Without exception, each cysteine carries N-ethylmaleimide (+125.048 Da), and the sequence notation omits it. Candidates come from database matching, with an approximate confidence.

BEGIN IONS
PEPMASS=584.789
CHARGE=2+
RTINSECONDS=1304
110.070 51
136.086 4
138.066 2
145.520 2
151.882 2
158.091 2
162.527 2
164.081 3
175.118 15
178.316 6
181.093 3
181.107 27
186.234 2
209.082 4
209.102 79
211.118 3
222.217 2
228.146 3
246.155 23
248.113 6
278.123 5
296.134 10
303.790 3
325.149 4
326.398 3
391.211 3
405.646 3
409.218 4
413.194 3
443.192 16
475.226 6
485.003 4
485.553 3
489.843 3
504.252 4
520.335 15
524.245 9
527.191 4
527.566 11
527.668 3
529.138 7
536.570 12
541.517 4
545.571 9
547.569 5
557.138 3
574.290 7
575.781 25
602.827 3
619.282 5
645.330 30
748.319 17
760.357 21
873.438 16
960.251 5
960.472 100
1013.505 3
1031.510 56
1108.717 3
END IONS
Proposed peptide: HASIDAVGQDR
How sure: secure
Chemical formula: C47H77N17O18; Theoretical neutral mass: 1167.5632 Da; Intensity explained: 68%; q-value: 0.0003; Neutral mass: 1167.563 Da; Residues the ladder does not order: G8-D10
Peak annotations: 175.118 -> y1 +R; 475.226 -> y4 +GQD; 574.290 -> y5 +V; 645.330 -> y6 +A; 760.357 -> y7 +D; 873.438 -> y8 +I; 960.472 -> y9 +S; 1031.510 -> y10 +A; 209.102 -> b2 +HA; 296.134 -> b3 +S; 409.218 -> b4 +I; 524.245 -> b5 +D; 158.091 -> y1-NH3; 1013.505 -> y10-H2O; 278.123 -> b3-H2O; 391.211 -> b4-H2O; 181.107 -> a2; 575.781 -> prec-H2O(2+); 110.070 -> imm. H

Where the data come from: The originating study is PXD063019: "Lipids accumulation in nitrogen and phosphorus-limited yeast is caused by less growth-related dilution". The study covers Yarrowia lipolytica and Rhodotorula toruloides. Recorded for this sample: strain: IFO0880; material: cells; method: label-free data-dependent acquisition, Orbitrap Fusion Lumos. Cleavage enzyme: trypsin. How were the ions fragmented? By HCD.